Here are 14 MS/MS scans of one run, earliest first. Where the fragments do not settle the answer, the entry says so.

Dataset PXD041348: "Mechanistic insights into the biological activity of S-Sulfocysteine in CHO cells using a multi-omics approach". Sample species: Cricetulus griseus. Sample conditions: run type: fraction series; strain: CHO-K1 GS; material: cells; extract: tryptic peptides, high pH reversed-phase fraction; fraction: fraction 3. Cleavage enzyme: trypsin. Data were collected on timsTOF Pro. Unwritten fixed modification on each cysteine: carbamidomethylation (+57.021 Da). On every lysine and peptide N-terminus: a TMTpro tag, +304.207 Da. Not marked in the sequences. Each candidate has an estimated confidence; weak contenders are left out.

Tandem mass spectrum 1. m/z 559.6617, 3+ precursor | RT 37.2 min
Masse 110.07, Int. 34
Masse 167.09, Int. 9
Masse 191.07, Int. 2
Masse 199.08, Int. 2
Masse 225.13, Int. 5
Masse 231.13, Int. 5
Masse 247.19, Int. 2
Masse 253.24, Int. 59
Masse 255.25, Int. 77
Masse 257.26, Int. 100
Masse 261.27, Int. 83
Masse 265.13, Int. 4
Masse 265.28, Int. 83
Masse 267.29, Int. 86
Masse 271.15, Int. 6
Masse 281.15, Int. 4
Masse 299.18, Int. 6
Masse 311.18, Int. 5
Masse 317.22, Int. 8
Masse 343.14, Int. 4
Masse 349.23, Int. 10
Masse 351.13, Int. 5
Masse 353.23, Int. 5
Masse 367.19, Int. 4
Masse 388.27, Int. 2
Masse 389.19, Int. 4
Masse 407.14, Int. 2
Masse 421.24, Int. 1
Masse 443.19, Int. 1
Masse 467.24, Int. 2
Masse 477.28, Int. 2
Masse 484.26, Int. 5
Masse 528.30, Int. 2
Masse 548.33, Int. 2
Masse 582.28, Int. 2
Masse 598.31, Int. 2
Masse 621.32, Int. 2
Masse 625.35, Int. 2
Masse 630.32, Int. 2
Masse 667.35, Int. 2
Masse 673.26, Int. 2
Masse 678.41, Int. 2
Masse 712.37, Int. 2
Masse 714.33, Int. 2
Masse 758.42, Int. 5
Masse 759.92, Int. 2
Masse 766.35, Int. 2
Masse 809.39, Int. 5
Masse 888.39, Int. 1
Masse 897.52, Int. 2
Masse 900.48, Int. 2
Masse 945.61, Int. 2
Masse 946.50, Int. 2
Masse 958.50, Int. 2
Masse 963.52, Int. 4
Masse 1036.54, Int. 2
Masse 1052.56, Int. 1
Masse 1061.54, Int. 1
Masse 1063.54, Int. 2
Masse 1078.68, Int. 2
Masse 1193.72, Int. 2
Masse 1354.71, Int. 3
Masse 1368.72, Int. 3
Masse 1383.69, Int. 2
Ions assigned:
mz,ion
484.26,y4+
712.37,y6+ +ID
1078.68,b4+
1193.72,b5+ +D
467.24,y4-NH3+
809.39,y7-NH3+
110.07,imm H
Peptide call: KNNIDTHAR (90%)
Modified residues: only the fixed ones
Calculated mass: 1675.9615 Da

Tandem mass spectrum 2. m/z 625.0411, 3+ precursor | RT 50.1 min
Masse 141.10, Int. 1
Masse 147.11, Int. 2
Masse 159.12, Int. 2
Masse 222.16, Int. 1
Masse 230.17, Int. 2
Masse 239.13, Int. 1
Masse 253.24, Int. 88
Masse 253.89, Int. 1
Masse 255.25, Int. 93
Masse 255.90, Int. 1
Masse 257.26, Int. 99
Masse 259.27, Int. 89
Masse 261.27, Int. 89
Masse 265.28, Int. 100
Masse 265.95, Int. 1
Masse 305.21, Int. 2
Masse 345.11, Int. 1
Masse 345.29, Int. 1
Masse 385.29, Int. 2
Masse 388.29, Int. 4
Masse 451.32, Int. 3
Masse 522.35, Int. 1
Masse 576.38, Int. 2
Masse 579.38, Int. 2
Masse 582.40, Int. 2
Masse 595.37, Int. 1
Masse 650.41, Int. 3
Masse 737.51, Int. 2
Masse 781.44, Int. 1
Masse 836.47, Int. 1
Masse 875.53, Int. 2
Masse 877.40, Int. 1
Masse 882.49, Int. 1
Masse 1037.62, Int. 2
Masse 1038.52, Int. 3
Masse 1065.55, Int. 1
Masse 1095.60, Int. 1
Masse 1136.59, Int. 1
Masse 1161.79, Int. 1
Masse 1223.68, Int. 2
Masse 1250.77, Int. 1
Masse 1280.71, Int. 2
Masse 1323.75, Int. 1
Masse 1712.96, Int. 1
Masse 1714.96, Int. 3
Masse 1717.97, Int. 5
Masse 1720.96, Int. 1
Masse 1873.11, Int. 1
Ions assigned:
mz,ion
451.32,y1+ +K
522.35,y2+ +A
650.41,y4+ +GA
836.47,y6+ +AD
1065.55,y9+ +GGD
1136.59,y10+ +A
737.51,b1+ +K
1037.62,b5+
1223.68,b7+ +AD
1280.71,b8+ +G
305.21,intact tag
Peptide call: KAGGDADGAAK (90%)
Modified residues: only the fixed ones
Calculated mass: 1872.0887 Da

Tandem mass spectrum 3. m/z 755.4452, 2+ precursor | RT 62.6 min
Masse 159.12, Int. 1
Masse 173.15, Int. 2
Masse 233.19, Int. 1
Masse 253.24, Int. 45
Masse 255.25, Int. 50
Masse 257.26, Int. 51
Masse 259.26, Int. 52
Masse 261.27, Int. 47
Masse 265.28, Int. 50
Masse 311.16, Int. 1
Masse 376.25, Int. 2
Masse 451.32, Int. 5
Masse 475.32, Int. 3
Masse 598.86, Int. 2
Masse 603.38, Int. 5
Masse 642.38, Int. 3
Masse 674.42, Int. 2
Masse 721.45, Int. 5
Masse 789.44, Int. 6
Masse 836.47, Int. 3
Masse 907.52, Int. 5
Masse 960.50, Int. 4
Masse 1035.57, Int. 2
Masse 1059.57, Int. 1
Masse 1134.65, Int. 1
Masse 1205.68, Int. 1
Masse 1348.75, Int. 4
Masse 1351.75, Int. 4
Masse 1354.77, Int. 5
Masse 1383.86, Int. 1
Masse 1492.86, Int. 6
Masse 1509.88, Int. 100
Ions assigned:
mz,ion
451.32,y1+ +K
721.45,y4+ +GNV
836.47,y5+ +D
907.52,y6+ +A
1035.57,y7+ +Q
1134.65,y8+ +V
376.25,b1+ +A
475.32,b2+ +V
603.38,b3+ +Q
674.42,b4+ +A
789.44,b5+ +D
960.50,b7+ +GN
1059.57,b8+ +V
1509.88,precursor+
Peptide call: AVQADGNVK (90%)
Modified residues: only the fixed ones
Calculated mass: 1508.8808 Da

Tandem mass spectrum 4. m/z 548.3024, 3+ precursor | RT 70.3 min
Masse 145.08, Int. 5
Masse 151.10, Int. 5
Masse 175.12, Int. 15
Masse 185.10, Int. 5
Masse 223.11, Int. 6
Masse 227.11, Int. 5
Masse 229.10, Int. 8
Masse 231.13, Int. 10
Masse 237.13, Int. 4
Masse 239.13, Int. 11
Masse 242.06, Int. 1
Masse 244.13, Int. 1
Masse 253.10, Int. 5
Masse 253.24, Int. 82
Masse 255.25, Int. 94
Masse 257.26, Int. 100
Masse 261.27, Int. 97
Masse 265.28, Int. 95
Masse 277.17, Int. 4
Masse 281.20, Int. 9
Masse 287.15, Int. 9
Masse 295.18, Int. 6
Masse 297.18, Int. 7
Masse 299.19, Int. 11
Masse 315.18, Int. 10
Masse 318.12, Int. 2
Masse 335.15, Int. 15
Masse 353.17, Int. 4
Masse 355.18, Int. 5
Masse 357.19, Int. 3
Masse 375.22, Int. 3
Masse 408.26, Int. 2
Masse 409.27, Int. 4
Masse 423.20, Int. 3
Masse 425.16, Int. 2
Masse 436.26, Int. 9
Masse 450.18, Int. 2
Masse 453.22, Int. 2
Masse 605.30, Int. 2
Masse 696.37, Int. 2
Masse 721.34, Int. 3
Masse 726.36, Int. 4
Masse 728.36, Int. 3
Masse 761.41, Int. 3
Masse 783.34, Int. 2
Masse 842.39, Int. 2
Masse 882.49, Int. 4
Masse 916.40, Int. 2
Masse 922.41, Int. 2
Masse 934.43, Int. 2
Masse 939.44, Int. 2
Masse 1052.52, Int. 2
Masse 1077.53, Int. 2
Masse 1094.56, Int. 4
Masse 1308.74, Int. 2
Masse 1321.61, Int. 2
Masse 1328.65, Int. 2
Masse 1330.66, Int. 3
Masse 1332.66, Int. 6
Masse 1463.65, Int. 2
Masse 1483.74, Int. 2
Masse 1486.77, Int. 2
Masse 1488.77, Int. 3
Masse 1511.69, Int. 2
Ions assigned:
mz,ion
175.12,y1+ +R
335.15,y2+ +C
450.18,y3+ +D
1094.56,y6+ +PDK
436.26,b1+ +M
761.41,b4+ +LPD
1308.74,b6+ +KD
318.12,y2-NH3+
1077.53,y6-NH3+
408.26,a1+
Peptide call: MLPDKDCR (90%)
Modified residues: only the fixed ones
Calculated mass: 1641.8828 Da

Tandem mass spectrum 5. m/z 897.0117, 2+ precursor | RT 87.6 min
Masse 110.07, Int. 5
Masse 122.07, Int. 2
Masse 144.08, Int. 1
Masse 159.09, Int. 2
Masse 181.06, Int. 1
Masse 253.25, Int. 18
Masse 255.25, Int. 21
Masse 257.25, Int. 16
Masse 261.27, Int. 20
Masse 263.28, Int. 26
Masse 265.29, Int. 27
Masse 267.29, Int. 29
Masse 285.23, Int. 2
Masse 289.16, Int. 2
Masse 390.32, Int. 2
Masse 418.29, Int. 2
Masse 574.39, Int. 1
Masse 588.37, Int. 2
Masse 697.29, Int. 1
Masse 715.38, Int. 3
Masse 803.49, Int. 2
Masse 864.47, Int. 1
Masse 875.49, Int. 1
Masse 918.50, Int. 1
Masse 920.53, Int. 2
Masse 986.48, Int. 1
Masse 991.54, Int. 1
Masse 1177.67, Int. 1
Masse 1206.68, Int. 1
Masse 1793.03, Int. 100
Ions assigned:
mz,ion
588.37,y2+ +HK
875.49,y4+ +TW
418.29,b1+ +I
574.39,b3+ +GV
803.49,b5+ +TQ
918.50,b6+ +D
110.07,imm H
159.09,imm W
Peptide call: IGVTQDTWHK (90%)
Modified residues: only the fixed ones
Calculated mass: 1792.0129 Da

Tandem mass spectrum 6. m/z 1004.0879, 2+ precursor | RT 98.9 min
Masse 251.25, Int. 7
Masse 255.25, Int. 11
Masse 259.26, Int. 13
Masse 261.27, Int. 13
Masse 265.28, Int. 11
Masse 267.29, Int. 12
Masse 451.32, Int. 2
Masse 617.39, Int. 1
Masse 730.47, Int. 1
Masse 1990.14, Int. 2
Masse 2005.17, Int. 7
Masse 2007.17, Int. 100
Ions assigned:
mz,ion
451.32,y1+ +K
617.39,b3+ +QAL
730.47,b4+ +I
2007.17,precursor+
Peptide call: QALIQEQEAQIK (90%)
Modified residues: only the fixed ones
Calculated mass: 2006.1657 Da

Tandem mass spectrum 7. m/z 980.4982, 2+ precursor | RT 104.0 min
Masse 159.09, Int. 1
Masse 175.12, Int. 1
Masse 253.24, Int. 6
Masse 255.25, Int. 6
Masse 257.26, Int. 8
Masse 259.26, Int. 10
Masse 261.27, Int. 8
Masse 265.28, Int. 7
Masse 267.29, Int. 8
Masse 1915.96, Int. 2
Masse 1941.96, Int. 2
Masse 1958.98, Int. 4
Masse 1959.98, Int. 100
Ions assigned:
mz,ion
1959.98,precursor+
159.09,imm W
Peptide call: QTEQTYWQATPFR (60%)

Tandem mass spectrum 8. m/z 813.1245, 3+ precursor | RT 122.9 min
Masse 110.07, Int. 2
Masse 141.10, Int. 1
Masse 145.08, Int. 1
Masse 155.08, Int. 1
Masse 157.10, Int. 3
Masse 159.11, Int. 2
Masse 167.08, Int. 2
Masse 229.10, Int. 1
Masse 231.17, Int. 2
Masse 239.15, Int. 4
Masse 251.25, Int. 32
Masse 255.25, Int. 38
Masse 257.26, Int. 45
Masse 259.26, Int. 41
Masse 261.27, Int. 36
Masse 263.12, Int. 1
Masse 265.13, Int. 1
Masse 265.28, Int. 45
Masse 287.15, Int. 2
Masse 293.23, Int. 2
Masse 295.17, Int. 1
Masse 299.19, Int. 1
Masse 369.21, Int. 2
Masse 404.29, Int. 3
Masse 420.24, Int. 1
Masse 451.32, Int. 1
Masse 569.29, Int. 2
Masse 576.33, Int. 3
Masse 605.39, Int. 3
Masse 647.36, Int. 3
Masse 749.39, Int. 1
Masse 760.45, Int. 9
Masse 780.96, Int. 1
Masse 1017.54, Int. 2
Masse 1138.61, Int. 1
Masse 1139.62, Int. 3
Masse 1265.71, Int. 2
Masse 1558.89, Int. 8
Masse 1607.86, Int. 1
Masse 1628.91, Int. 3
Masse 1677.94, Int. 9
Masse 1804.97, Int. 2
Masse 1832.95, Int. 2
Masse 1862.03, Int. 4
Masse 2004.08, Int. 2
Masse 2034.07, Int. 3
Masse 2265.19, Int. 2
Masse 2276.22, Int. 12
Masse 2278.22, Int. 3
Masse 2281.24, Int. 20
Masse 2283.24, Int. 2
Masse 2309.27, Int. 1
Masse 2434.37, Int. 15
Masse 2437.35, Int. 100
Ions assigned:
mz,ion
451.32,y1+ +K
605.39,y3+ +PG
1265.71,y8+
1862.03,y14+
2034.07,y16+ +GD
1017.54,y16++
404.29,b1+ +V
576.33,b3+ +GD
647.36,b4+ +A
760.45,b5+ +I
1832.95,b14+
1804.97,a14+
2437.35,precursor+
Peptide call: VGDAIPSVEVFEREPGK (90%)
Modified residues: only the fixed ones
Calculated mass: 2436.3510 Da

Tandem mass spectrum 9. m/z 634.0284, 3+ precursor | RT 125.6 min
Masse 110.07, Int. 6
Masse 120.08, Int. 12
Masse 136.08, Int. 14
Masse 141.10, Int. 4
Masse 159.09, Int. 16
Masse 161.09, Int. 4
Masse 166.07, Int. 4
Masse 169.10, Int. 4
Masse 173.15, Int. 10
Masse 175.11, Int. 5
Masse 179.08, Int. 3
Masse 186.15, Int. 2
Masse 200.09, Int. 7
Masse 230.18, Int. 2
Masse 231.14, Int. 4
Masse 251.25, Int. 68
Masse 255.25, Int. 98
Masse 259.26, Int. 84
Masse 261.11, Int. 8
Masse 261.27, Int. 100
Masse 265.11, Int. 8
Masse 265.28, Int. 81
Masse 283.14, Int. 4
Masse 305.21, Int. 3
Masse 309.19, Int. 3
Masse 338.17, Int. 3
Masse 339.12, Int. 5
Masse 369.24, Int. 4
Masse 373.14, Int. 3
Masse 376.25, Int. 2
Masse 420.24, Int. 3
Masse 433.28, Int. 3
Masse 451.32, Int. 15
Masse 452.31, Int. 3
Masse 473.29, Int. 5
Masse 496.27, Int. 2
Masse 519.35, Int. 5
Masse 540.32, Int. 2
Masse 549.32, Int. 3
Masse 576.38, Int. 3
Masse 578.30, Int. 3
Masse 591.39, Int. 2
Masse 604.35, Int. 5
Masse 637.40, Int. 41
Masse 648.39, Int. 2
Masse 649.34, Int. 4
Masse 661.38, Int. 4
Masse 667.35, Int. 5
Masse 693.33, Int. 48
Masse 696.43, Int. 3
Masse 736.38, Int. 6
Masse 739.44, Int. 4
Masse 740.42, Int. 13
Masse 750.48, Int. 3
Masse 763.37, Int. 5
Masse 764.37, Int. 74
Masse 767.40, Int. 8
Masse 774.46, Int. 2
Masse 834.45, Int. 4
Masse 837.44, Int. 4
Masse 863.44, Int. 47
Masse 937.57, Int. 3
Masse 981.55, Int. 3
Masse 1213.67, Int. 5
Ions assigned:
mz,ion
451.32,y1+ +K
637.40,y2+ +W
750.48,y3+ +I
420.24,b1+ +D
578.30,b3+ +AS
693.33,b4+ +D
764.37,b5+ +A
863.44,b6+ +V
736.38,a5+
159.09,imm W
305.21,intact tag
Peptide call: DASDAVVSTIWK (99%)
Modified residues: only the fixed ones
Calculated mass: 1899.0599 Da

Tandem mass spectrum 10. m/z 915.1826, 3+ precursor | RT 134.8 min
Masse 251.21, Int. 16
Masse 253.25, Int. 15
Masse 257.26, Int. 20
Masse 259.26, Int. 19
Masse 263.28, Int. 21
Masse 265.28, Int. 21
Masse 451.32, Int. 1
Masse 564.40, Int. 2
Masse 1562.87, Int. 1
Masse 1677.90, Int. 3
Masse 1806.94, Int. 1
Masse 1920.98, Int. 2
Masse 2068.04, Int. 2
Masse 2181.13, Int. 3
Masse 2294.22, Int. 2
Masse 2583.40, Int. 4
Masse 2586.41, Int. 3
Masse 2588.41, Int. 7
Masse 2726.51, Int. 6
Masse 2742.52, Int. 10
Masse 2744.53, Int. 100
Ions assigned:
mz,ion
451.32,y1+ +K
564.40,y2+ +L
1562.87,b8+
Peptide call: SIYGEKFENENFILK (60%)

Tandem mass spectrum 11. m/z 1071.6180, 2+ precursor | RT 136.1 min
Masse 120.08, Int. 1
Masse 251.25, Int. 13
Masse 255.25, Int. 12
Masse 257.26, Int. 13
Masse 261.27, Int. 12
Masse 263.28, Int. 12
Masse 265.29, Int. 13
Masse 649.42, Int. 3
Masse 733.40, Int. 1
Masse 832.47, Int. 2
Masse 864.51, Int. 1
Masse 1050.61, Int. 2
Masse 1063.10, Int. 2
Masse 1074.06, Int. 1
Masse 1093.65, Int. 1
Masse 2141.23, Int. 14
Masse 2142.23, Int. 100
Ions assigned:
mz,ion
649.42,y3+ +PTK
864.51,y5+ +NT
1050.61,y7+ +SV
733.40,b4+
832.47,b5+ +V
1063.10,precursor-NH3++
2142.23,precursor+
120.08,imm F
Peptide call: EADLVFISVNTPTK (90%)
Modified residues: only the fixed ones
Calculated mass: 2141.2229 Da

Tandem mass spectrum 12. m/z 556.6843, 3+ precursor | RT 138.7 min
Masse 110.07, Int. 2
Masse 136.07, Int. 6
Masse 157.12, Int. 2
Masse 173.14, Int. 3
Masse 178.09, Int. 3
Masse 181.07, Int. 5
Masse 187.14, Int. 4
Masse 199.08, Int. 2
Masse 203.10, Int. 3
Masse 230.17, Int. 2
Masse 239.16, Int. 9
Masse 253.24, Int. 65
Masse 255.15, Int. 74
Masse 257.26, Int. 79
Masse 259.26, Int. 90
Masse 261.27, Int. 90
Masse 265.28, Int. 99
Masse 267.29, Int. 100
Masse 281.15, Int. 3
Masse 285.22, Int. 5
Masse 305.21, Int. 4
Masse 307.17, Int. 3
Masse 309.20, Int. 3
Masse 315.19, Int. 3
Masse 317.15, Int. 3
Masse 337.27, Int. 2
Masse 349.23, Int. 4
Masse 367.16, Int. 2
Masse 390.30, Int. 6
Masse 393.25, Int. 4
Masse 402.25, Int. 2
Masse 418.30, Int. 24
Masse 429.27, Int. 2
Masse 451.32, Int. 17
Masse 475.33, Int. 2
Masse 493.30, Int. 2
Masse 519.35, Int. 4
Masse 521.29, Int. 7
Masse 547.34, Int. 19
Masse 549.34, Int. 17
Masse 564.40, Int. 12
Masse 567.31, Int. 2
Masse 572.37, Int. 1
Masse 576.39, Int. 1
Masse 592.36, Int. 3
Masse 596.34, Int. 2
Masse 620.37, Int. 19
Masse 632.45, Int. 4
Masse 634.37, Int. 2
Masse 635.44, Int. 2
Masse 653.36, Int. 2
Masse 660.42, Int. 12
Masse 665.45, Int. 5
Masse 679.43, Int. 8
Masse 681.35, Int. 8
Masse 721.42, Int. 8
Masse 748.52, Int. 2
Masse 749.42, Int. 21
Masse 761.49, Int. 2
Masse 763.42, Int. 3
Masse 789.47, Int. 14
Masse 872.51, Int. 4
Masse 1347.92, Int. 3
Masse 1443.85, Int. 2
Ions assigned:
mz,ion
451.32,y1+ +K
564.40,y2+ +L
665.45,y3+ +T
418.30,b1+ +L
547.34,b2+ +E
660.42,b3+ +L
789.47,b4+ +E
872.51,b5-H2O+
390.30,a1+
519.35,a2+
305.21,intact tag
Peptide call: LELETLTLK (90%)
Modified residues: only the fixed ones
Calculated mass: 1667.0366 Da

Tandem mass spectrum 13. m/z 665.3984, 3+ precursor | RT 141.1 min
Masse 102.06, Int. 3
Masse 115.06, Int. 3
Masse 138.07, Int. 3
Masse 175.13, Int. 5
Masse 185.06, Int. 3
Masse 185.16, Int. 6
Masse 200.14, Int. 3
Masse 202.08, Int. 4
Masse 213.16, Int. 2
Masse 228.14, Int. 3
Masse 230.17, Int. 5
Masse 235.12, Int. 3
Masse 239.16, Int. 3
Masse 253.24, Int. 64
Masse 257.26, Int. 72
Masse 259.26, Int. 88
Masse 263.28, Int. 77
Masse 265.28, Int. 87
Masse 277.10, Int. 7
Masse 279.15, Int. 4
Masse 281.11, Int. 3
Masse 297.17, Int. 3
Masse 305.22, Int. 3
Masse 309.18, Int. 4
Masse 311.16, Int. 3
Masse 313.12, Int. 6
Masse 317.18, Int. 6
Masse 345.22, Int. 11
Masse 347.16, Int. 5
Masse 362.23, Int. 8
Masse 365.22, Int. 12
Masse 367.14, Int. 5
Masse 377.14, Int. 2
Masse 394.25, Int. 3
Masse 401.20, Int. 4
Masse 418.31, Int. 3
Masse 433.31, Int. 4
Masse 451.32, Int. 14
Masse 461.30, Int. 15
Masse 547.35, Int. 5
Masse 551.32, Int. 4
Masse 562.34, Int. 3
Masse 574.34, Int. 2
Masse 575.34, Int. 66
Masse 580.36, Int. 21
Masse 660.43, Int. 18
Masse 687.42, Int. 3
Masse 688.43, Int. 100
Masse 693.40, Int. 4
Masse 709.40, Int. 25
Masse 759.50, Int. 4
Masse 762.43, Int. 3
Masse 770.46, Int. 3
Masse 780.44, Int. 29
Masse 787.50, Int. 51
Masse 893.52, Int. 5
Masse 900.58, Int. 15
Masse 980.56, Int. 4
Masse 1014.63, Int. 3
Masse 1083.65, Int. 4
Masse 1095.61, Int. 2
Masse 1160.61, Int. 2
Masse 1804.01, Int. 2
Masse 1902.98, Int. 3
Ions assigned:
mz,ion
451.32,y1+ +K
580.36,y2+ +E
709.40,y3+ +E
780.44,y4+ +A
893.52,y5+ +L
980.56,y6+ +S
362.23,b1+ +G
461.30,b2+ +V
575.34,b3+ +N
688.43,b4+ +L
787.50,b5+ +V
900.58,b6+ +L
1014.63,b7+ +N
562.34,y2-H2O+
762.43,y4-H2O+
1083.65,b8-H2O+
433.31,a2+
547.35,a3+
660.43,a4+
202.08,internal NS
213.16,internal LV
102.06,imm E
Peptide call: GVNLVLNSLAEEK (99%)
Modified residues: only the fixed ones
Calculated mass: 1993.1705 Da

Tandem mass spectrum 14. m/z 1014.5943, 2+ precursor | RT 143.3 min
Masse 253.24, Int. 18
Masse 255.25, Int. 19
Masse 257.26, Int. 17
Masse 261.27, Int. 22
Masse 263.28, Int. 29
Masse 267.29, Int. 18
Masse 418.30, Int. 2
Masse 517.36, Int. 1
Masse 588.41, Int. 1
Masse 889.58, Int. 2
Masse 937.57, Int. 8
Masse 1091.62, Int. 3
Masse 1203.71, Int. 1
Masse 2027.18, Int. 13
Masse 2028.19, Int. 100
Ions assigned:
mz,ion
937.57,y5+
418.30,b1+ +I
517.36,b2+ +V
588.41,b3+ +A
889.58,b6+ +STL
1091.62,b8+ +SD
2028.19,precursor+
Peptide call: IVASTLSDPELFK (90%)
Modified residues: only the fixed ones
Calculated mass: 2027.1800 Da